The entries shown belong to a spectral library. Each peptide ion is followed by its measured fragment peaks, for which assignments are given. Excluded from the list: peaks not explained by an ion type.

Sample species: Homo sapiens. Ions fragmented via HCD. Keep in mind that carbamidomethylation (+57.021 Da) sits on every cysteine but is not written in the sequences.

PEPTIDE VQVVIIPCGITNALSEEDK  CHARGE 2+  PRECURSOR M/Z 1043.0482
101.071 39 imm Q
129.102 35 y1-H2O
147.113 22 y1
171.149 27 int VV-CO
185.164 51 int VI-CO
199.144 165 int VV
199.180 32 int II-CO
200.138 61 a2
211.107 95 b2-NH3
213.159 131 int VI
227.175 31 int II
228.134 999 b2
230.095 13 int PC-CO
258.088 43 int PC
262.138 39 y2
309.190 29 b3-H2O
310.175 35 b3-NH3
312.227 274 int VVI
315.112 38 int PCG
326.243 83 int VII
327.202 970 b3
391.181 23 y3
398.275 106 a4
409.242 25 b4-NH3
425.311 109 int VVII
426.269 495 b4
428.196 85 int IPCG
440.286 493 int QVVI
511.359 94 a5
520.222 21 y4
521.341 20 b5-H2O
522.327 45 b5-NH3
529.244 34 int PCGIT
539.354 406 b5
607.256 92 y5
624.441 13 a6
635.412 13 b6-NH3
643.288 27 int PCGITN
652.438 78 b6
717.326 81 y13²⁺
720.339 85 y6
773.862 24 y14²⁺
774.368 25 y14²⁺+i
791.375 78 y7
905.417 74 y8
1006.464 112 y9
1176.574 72 y11
1336.606 39 y12
1415.657 55 y13-H2O
1416.626 64 y13-NH3
1433.654 983 y13
1546.734 154 y14
1659.826 70 y15
Certainty: 0.99

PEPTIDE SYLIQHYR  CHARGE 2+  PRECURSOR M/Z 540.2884
110.073 89 imm H
136.077 173 imm Y
157.109 10 y1-H2O
158.093 14 y1-NH3
175.120 211 y1
223.109 999 a2
242.152 17 int IQ
249.162 23 int YL-CO
251.104 556 b2
273.135 11 int HY-CO
277.156 12 int YL
301.132 23 int HY
321.156 20 y2-NH3
338.184 153 y2
364.189 180 b3
379.209 15 int IQH
458.220 29 y3-NH3
475.245 219 y3
585.296 81 y4-H2O
586.279 124 y4-NH3
603.303 437 y4
716.387 454 y5
829.474 342 y6
Certainty: 0.99